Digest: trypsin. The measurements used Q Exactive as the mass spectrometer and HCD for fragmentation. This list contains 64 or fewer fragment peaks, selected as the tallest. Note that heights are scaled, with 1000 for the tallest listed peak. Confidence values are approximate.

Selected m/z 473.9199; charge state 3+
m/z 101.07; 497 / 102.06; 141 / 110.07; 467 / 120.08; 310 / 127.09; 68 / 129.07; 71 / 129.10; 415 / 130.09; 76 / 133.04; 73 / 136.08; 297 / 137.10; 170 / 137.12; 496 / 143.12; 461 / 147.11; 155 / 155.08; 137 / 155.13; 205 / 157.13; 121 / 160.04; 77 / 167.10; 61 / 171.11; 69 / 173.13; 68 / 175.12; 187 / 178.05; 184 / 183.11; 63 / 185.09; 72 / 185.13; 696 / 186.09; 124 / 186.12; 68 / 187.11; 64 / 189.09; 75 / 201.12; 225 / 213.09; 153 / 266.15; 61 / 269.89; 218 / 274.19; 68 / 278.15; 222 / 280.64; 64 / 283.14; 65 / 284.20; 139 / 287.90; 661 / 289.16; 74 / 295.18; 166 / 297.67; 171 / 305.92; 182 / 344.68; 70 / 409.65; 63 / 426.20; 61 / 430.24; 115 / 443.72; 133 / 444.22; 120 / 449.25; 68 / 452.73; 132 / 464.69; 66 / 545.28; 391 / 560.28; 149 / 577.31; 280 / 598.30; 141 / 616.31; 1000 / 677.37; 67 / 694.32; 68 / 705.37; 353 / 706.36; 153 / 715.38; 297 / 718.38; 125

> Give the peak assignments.
185.13 [y1 +R(+10.01)] | 284.20 [y2 +V] | 444.22 [y3 +C(+57.02)] | 545.28 [y4 +T] | 616.31 [y5 +A] | 715.38 [y6 +V] | 295.18 [b2 +QR(+10.01)] | 449.25 [b4 +PG] | 577.31 [b5 +Q] | 289.16 [b5(2+)] | 705.37 [b6 +Q] | 598.30 [y5-18] | 278.15 [b2-17] | 560.28 [b5-17] | 280.64 [b5-17(2+)] | 344.68 [b6-17(2+)] | 101.07 [a1] | 677.37 [a6] | 283.14 [int. PGQ] | 133.04 [immonium C(cam)]

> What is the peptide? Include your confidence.
1. QR(+10.01)PGQQVATC(+57.02)VR(+10.01)	99%

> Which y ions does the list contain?
y1, y2, y3, y4, y5 and y6.

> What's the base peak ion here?
Assignment for m/z 616.31: y5, i.e. the last 5 residues (ATCVR), charge 1+.

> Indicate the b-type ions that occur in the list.
b2, b4, b5 and b6.